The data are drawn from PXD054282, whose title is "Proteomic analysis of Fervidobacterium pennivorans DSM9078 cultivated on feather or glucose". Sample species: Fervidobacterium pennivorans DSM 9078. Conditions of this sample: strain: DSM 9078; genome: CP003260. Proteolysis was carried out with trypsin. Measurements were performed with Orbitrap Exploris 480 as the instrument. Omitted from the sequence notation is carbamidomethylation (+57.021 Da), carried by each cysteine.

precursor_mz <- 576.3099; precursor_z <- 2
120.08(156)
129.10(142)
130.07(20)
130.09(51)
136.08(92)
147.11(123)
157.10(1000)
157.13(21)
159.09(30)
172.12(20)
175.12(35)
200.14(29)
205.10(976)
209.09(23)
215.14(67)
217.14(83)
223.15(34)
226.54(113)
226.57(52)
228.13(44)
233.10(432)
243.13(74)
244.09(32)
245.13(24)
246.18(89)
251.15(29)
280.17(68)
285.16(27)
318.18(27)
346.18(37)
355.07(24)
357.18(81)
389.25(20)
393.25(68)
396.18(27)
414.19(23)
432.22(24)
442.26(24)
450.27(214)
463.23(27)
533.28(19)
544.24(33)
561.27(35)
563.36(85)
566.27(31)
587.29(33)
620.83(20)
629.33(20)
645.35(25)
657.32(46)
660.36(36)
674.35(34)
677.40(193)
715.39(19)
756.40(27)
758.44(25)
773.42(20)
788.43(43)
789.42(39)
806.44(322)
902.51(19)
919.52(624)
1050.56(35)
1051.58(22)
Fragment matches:
205.10 → a2
919.52 → y8
233.10 → b2
806.44 → y7
450.27 → y4
677.40 → y6
120.08 → imm F
129.10 → y1-18
147.11 → y1
246.18 → y2
563.36 → y5
357.18 → internal-LEN
243.13 → internal-LE
393.25 → y3
215.14 → internal-LE-28
130.09 → y1-17
228.13 → internal-NI
788.43 → y7-18
346.18 → b3
1050.56 → y9
244.09 → internal-EN
200.14 → internal-NI-28
318.18 → a3
285.16 → internal-NIG
432.22 → internal-NIGF
414.19 → internal-ENIG
Assignment: TMLENIGFVK
Match confidence: near certain
Mods: none
Elemental formula: C52H86N12O15S
Precursor mass error: -0.3 ppm
Bonds covered: 9 of 9
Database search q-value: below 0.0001
Source protein: Dihydrolipoyl dehydrogenase (Ferpe_0825, H9UBP8)
Position in protein: 378-387
Neutral mass: 1150.605 Da
Order not shown by the fragments: none